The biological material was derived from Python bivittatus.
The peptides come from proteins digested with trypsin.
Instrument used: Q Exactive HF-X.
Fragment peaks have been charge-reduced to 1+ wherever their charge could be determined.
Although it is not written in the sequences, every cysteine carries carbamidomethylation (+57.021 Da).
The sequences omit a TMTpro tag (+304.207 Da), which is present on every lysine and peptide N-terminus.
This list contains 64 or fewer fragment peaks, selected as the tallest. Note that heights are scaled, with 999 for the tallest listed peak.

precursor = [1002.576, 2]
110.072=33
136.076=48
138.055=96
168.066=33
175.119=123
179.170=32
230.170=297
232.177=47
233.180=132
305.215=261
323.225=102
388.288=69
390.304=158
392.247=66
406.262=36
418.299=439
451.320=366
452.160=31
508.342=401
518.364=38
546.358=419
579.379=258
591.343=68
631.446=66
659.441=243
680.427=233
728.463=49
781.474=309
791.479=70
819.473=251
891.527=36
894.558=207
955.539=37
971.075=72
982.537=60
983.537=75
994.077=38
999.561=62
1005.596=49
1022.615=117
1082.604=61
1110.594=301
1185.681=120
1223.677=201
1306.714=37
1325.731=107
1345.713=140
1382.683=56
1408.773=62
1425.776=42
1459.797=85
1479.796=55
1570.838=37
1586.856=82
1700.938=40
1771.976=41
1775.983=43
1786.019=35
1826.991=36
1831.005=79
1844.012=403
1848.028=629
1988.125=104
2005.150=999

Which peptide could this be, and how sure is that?
1) LQLCYQLTTAGK, 99%

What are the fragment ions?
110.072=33 [n/a]
136.076=48 [Imm-Y]
138.055=96 [n/a]
168.066=33 [n/a]
175.119=123 [n/a]
179.170=32 [n/a]
230.170=297 [n/a]
232.177=47 [n/a]
233.180=132 [n/a]
305.215=261 [cleaved tag]
323.225=102 [n/a]
388.288=69 [n/a]
390.304=158 [a1]
392.247=66 [n/a]
406.262=36 [n/a]
418.299=439 [b1]
451.320=366 [y1]
452.160=31 [int. CYQ]
508.342=401 [y2]
518.364=38 [a2]
546.358=419 [b2]
579.379=258 [y3]
591.343=68 [n/a]
631.446=66 [a3]
659.441=243 [b3]
680.427=233 [y4]
728.463=49 [n/a]
781.474=309 [y5]
791.479=70 [a4]
819.473=251 [b4]
891.527=36 [n/a]
894.558=207 [y6]
955.539=37 [n/a]
971.075=72 [n/a]
982.537=60 [b5]
983.537=75 [n/a]
994.077=38 [n/a]
999.561=62 [n/a]
1005.596=49 [y7-NH3]
1022.615=117 [y7]
1082.604=61 [a6]
1110.594=301 [b6]
1185.681=120 [y8]
1223.677=201 [b7]
1306.714=37 [b8-H2O]
1325.731=107 [n/a]
1345.713=140 [y9]
1382.683=56 [n/a]
1408.773=62 [n/a]
1425.776=42 [b9]
1459.797=85 [n/a]
1479.796=55 [b10-NH3]
1570.838=37 [n/a]
1586.856=82 [y11]
1700.938=40 [n/a]
1771.976=41 [n/a]
1775.983=43 [n/a]
1786.019=35 [n/a]
1826.991=36 [n/a]
1831.005=79 [n/a]
1844.012=403 [n/a]
1848.028=629 [n/a]
1988.125=104 [n/a]
2005.150=999 [n/a]

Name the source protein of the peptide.
Coatomer subunit alpha (COPA, A0A9F2WKC1), residues 1010 to 1021.

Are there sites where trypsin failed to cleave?
No, none.

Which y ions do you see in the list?
y1, y2, y3, y4, y5, y6, y7, y8, y9 and y11.